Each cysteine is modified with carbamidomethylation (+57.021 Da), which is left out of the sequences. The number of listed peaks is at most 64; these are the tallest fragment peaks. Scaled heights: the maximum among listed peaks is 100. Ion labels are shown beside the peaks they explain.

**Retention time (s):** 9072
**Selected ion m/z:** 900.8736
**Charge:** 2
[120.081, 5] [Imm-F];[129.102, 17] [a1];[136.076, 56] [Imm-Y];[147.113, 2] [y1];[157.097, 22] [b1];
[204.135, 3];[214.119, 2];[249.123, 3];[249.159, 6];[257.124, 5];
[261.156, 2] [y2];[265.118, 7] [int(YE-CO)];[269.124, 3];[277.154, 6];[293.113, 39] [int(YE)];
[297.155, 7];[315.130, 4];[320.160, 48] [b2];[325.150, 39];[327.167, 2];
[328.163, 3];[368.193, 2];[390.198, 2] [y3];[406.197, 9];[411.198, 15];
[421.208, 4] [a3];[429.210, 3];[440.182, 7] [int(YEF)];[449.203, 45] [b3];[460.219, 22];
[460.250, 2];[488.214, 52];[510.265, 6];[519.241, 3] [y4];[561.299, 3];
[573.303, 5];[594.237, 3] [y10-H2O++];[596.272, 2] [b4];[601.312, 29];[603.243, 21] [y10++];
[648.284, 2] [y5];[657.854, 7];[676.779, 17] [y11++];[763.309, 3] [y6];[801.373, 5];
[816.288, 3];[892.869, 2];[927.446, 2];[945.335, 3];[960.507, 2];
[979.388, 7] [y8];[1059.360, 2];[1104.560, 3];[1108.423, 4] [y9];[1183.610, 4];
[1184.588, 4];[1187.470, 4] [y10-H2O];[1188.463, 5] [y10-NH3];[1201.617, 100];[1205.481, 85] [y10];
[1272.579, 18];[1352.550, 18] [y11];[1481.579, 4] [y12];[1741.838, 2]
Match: [+43.0058]-IYEFPETDDEEENK (confidence 99%)
Formula: C77H109N17O33; Monoisotopic mass: 1799.7374 Da; Error: -2.6 ppm; Bonds covered: 12 of 13; From protein: Septin-7 (SEPTIN7, Q16181); Location: 222-235; Order not shown by the fragments: T7-D8

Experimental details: Sample: Homo sapiens. Experimental condition: material: cells; strain: 143B.TK- and its rho0 derivative (mixed); method: SILAC labelling, Q Exactive; silac mix: rho0 cells versus parental 143B.TK- cells. The proteins were cleaved with trypsin. Fragmented by HCD.